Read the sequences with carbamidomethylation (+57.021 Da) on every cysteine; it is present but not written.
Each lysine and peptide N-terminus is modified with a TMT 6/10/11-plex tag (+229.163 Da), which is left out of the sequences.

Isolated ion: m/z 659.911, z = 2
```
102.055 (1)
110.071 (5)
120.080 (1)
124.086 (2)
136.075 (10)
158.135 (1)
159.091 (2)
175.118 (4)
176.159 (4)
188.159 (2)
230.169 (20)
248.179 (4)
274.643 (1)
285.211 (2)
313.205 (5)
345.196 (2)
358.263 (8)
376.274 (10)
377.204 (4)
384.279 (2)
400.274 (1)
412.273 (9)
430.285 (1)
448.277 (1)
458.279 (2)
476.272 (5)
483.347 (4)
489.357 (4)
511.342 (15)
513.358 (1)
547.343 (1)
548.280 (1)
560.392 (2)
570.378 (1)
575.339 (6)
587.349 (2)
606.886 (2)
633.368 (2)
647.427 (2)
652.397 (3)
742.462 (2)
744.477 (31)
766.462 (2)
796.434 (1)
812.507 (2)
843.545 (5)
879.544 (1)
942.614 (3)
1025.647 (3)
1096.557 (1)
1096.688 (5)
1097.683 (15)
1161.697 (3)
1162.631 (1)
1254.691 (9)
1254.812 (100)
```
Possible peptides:
  M[+15.9949]VVPSALK: 0.99
Theoretical neutral mass: 1317.8096 Da; Bond coverage: 7 of 7; Source protein: Large ribosomal subunit protein uL13 (NEMVEDRAFT_v1g188032, A7SBZ8); Location: 118-125; Species: Nematostella vectensis; Observed mass: 1317.807 Da; Order not shown by the fragments: none
Explained peaks:
cleaved tag	230.169
y1-H2O	358.263
y1	376.274
b1	377.204
b2-CH4SO	412.273
a2	448.277
b2	476.272
y2	489.357
b3-CH4SO	511.342
a3	547.343
y3	560.392
b3	575.339
y4	647.427
y5	744.477
b6-CH4SO	766.462
y6	843.545
b7-CH4SO	879.544
y7	942.614

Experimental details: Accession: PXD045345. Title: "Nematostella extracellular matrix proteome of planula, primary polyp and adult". Sample origin: Nematostella vectensis. The sample: material: decellularized mesoglea (extracellular matrix). The peptides come from proteins digested with trypsin. Run on Q Exactive.